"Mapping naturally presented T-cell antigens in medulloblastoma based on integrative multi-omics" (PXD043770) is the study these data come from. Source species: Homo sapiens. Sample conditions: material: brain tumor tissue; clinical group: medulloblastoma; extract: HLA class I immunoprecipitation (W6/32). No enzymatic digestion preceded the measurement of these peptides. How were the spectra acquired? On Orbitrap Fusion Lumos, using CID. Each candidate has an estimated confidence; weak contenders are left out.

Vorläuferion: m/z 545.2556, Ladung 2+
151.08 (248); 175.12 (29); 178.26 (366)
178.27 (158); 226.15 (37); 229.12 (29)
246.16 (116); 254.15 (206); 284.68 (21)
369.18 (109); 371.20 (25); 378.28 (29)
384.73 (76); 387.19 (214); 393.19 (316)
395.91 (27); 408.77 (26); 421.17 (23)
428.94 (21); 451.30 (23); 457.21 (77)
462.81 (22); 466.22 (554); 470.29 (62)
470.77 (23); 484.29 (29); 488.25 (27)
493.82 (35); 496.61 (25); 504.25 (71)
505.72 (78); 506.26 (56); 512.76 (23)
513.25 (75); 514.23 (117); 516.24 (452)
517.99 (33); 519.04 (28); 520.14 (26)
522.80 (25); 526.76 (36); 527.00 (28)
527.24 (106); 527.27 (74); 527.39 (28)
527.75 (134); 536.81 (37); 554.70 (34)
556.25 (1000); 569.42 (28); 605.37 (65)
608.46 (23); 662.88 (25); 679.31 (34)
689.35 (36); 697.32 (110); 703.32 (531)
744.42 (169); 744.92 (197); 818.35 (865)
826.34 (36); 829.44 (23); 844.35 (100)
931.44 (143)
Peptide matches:
1. GTLDFYM[Oxidation]AR, probability 0.99
Calculated mass: 1088.4961 Da | Intensity explained: 64% | From protein: SWI/SNF-related matrix-associated actin-dependent regulator of chromatin subfamily E member 1-related (HMG20B, Q9P0W2) | Residues: 278-286 | Species: Homo sapiens | Measured neutral mass: 1088.497 Da
Fragment matches: 175.12 is y1, 246.16 is y2, 393.19 is y3, 556.25 is y4, 703.32 is y5, 818.35 is y6, 931.44 is y7, 466.22 is y7(2+), 387.19 is b4, 697.32 is b6, 844.35 is b7, 457.21 is y7-18(2+), 254.15 is b3-18, 369.18 is b4-18, 516.24 is b5-18, 679.31 is b6-18, 826.34 is b7-18, 513.25 is parent-64(2+), 229.12 is internal LD